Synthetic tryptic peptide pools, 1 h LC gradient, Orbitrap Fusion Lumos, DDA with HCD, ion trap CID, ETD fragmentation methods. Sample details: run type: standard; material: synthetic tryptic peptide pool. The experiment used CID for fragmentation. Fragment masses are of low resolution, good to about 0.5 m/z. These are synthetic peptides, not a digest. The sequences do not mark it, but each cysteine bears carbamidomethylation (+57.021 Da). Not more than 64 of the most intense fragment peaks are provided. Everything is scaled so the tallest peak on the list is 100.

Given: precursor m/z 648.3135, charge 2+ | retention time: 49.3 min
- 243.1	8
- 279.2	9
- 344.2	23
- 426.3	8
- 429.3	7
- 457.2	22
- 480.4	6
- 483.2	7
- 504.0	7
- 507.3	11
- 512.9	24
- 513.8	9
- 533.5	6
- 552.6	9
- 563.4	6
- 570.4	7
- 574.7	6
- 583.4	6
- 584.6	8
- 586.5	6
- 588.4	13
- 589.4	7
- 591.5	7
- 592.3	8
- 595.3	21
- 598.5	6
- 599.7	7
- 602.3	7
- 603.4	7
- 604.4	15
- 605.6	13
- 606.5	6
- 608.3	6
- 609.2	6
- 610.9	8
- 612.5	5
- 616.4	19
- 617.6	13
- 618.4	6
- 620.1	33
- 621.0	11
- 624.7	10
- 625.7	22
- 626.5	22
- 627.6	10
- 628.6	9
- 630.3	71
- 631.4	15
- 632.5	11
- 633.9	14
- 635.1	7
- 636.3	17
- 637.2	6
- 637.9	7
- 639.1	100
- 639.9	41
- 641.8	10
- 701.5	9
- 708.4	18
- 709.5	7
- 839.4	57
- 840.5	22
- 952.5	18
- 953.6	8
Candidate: DDLIMLDFGEK 99%
Modified residues: none; Molecular formula: C57H90N12O20S; Calculated monoisotopic mass: 1294.6115 Da; Precursor mass error: +0.7 ppm; Explained intensity: 37%; Cleavages seen: 6 of 10; Order taken from the database: F8-K11
Labelled peaks:
y4 480.4
y5 +D 595.3
y6 +L 708.4
y7 +M 839.4
y8 +I 952.5
y9++ +L 533.5
b3 +DDL 344.2
b4 +I 457.2
b5 +M 588.4
b6 +L 701.5
a4 429.3
prec-H2O++ 639.1
b5 13C 589.4
y6 13C 709.5
y7 13C 840.5
y8 13C 953.6